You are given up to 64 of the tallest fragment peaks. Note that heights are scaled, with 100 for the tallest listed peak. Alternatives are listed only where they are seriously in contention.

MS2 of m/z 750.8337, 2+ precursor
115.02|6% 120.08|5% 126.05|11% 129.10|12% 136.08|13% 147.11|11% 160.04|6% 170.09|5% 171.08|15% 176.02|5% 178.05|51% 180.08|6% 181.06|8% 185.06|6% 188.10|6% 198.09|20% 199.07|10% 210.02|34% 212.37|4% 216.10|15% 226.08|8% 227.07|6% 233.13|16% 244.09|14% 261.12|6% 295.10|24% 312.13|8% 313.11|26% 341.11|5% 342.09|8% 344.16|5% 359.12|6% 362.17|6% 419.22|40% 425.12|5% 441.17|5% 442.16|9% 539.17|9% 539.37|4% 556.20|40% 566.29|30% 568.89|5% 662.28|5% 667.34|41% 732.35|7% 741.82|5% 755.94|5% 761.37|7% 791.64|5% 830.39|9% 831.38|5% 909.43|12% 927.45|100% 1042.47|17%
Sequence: QSNEDPYTFGGGTK
Reliability: 99%
Calculated mass: 1499.6529 Da | Precursor mass error: -0.0 ppm | Share of listed intensity explained: 67% | Backbone bonds with an ion: 8 of 13 | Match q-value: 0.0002 | Observed mass: 1499.653 Da | Termini: one end was not made by the enzyme
Matched peaks:
115.02|6%[?] 120.08|5%[imm(F)] 126.05|11%[?] 129.10|12%[y1-H2O] 136.08|13%[imm(Y)] 147.11|11%[y1] 160.04|6%[?] 170.09|5%[?] 171.08|15%[?] 176.02|5%[?] 178.05|51%[?] 180.08|6%[?] 181.06|8%[?] 185.06|6%[?] 188.10|6%[a2] 198.09|20%[b2-H2O] 199.07|10%[b2-NH3] 210.02|34%[?] 212.37|4%[?] 216.10|15%[b2] 226.08|8%[internal NE-H2O] 227.07|6%[?] 233.13|16%[internal PY-CO] 244.09|14%[internal NE] 261.12|6%[internal PY] 295.10|24%[?] 312.13|8%[b3-H2O] 313.11|26%[b3-NH3] 341.11|5%[internal NED-H2O] 342.09|8%[?] 344.16|5%[internal PYT-H2O] 359.12|6%[internal NED] 362.17|6%[internal PYT] 419.22|40%[y5] 425.12|5%[?] 441.17|5%[b4-H2O] 442.16|9%[b4-NH3] 539.17|9%[?] 539.37|4%[?] 556.20|40%[b5-H2O] 566.29|30%[y6] 568.89|5%[?] 662.28|5%[?] 667.34|41%[y7] 732.35|7%[?] 741.82|5%[prec-H2O 2+] 755.94|5%[?] 761.37|7%[?] 791.64|5%[?] 830.39|9%[y8] 831.38|5%[?] 909.43|12%[y9-H2O] 927.45|100%[y9] 1042.47|17%[y10]

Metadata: Sample origin: Mus musculus. Testis lysates immunoprecipitated with calmodulin 1/2/3 antibody cross-linked to Protein A/G magnetic beads; eluents analysed by nanoLC-MS/MS on Q Exactive HF(-X), HCD; MaxQuant LFQ. Conditions of this sample: strain: C57BL/6J; material: testis; time: 8 weeks of age; extract: calmodulin immunoprecipitation eluate. Proteins were subjected to digestion with trypsin. Instrument | Q Exactive HF. Multiply charged fragments may be listed at their singly charged m/z, since the data were charge-deconvoluted.